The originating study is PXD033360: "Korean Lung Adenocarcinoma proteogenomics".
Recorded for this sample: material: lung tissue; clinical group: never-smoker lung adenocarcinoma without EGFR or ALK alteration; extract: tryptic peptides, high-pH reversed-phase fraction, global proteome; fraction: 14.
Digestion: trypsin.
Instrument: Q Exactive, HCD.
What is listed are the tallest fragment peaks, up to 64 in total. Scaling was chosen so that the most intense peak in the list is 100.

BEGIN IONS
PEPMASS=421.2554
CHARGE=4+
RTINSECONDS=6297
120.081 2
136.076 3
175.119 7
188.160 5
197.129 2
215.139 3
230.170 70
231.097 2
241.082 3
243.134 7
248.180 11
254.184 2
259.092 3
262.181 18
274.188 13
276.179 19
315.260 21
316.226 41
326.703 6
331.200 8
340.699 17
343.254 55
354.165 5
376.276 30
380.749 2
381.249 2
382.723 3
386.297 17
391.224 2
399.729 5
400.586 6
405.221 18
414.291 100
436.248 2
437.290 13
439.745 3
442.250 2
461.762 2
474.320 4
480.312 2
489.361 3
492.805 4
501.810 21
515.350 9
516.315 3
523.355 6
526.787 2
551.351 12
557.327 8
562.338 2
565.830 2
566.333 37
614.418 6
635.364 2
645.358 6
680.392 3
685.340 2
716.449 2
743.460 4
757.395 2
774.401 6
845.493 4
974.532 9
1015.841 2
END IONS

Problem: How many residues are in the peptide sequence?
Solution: A total of 10 residues.

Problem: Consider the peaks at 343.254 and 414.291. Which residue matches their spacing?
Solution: Between the peaks lies a gap of 71.037, matching alanine (A), for which the residue mass is 71.037.

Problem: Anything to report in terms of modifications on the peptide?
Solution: Yes, namely a TMT 6/10/11-plex tag on the N-terminus and a TMT 6/10/11-plex tag on K10.

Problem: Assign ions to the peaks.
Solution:
376.276	y1
316.226	y3^2
380.749	y4^2
437.290	y5^2
501.810	y6^2
566.333	y7^2
343.254	b1
414.291	b2
551.351	b3
276.179	b3^2
680.392	b4
340.699	b4^2
405.221	b5^2
461.762	b6^2
436.248	b9^3
515.350	y2-NH3
614.418	y3-NH3
743.460	y4-NH3
492.805	y6-H2O^2
557.327	y7-H2O^2
645.358	b9-NH3^2
315.260	a1
386.297	a2
523.355	a3
215.139	int(EL-CO)
231.097	int(EE-CO)
241.082	int(EE-H2O)
243.134	int(EL)
259.092	int(EE)
230.170	tag ion

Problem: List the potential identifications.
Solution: {"(+229.16)-LAHEELEVRK(+229.16)": "99%"}

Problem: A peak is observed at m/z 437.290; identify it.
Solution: m/z 437.290 is assigned as y5^2, that is, the last 5 residues (LEVRK), charge 2+.

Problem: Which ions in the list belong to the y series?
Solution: y1, y3, y4, y5, y6 and y7.

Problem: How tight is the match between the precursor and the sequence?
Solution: Theoretical m/z = 421.2555, thus error = -0.2 ppm.